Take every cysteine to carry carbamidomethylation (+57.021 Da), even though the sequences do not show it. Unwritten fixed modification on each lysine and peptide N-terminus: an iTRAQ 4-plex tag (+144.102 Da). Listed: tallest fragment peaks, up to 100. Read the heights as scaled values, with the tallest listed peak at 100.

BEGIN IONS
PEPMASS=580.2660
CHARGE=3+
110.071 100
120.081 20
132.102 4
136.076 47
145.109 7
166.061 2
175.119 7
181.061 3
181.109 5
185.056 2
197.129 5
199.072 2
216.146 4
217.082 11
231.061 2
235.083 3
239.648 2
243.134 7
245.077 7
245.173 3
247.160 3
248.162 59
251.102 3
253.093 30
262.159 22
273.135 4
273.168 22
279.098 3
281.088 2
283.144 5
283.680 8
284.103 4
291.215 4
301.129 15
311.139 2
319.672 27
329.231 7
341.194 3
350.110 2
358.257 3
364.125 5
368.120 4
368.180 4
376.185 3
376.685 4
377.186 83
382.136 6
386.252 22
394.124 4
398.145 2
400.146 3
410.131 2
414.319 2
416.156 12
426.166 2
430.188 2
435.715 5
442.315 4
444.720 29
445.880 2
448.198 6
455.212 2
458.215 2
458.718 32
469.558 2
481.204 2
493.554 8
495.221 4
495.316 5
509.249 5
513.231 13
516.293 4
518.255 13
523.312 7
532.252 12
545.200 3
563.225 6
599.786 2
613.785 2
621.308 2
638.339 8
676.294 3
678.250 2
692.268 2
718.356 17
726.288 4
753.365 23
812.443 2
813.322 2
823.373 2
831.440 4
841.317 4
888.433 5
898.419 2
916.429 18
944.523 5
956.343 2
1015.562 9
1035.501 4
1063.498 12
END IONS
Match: QLHDDYFYHDEL (confidence 99%)
Chemical formula: C77[13C]3H107N18[15N]O25; Theoretical neutral mass: 1737.7756 Da; Explained intensity: 70%; From protein: Reticulocalbin-2 (Rcn2, Q8BP92); Position in protein: 309-320; Measured neutral mass: 1737.776 Da; Order not fixed by the main ion series: H9-E11
Annotation:
- 132.102: y1
- 513.231: y4
- 676.294: y5
- 273.168: b1
- 386.252: b2
- 523.312: b3
- 262.159: b3^2+
- 638.339: b4
- 319.672: b4^2+
- 753.365: b5
- 377.186: b5^2+
- 916.429: b6
- 458.718: b6^2+
- 1063.498: b7
- 532.252: b7^2+
- 613.785: b8^2+
- 243.134: y2-H2O
- 495.221: y4-H2O
- 621.308: b4-NH3
- 368.180: b5-H2O^2+
- 898.419: b6-H2O
- 245.173: a1
- 358.257: a2
- 495.316: a3
- 888.433: a6
- 1035.501: a7
- 217.082: int(DE-CO)
- 231.061: int(DD)
- 245.077: int(DE)
- 251.102: int(DY-CO)
- 253.093: int(HD)
- 273.135: int(YH-CO)
- 279.098: int(DY)
- 283.144: int(YF-CO)
- 301.129: int(YH)
- 311.139: int(YF)
- 364.125: int(HDE-H2O)
- 368.120: int(HDD)
- 382.136: int(HDE)
- 394.124: int(DDY)
- 416.156: int(YHD)
- 426.166: int(DYF)
- 448.198: int(FYH)
- 481.204: int(LHDD)
- 545.200: int(YHDE)
- 563.225: int(FYHD)
- 110.071: immonium H
- 120.081: immonium F
- 136.076: immonium Y
- 145.109: cleaved tag

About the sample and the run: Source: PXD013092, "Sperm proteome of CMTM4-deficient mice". The sample was prepared from Mus musculus. Conditions of this sample: material: sperm; itraq mix: Cmtm4 knockout and wild type. The peptides result from digestion with trypsin. Acquisition instrument: Q Exactive.